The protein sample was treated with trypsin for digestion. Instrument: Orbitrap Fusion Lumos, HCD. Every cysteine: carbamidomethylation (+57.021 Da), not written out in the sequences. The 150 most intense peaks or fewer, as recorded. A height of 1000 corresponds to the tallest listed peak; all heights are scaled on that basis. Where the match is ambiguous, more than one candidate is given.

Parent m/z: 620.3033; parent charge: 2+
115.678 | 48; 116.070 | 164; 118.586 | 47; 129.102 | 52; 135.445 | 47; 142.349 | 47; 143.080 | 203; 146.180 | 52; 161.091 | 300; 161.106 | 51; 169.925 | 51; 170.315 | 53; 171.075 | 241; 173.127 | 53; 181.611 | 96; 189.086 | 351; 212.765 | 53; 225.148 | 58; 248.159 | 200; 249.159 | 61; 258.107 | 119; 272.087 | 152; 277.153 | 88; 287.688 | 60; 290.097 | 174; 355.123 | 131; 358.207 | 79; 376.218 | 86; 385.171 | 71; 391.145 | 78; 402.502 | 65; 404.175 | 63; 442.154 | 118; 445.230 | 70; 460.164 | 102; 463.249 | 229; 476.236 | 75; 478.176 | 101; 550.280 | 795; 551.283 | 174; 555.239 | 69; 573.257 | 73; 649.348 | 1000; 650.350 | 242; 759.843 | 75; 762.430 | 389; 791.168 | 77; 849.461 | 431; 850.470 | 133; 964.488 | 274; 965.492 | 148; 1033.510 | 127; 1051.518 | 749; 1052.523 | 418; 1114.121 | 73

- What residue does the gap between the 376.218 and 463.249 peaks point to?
  The step is 87.031; serine (S) has residue mass 87.032 and matches it.

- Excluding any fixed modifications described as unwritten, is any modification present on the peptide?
  No.

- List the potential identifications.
    STSDSIVSSQTK, probability 99%

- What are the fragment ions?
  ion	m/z
y1-H2O	129.102
a2	161.091
b2-H2O	171.075
b2	189.086
y2	248.159
b3-H2O	258.107
internal SDS-H2O	272.087
internal SDS	290.097
y3-H2O	358.207
y3	376.218
b4	391.145
internal SSQT	404.175
b5-H2O	460.164
y4	463.249
b5	478.176
y5	550.280
y5 M+1	551.283
y6	649.348
y6 M+1	650.350
y7	762.430
y8	849.461
y8 M+1	850.470
y9	964.488
y9 M+1	965.492
y10-H2O	1033.510
y10	1051.518
y10 M+1	1052.523

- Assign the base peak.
  The peak at m/z 649.348 is assigned to y6, which represents the last 6 residues (VSSQTK), charge 1+.

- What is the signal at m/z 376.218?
  The signal at m/z 376.218 is annotated y3: the last 3 residues (QTK), charge 1+.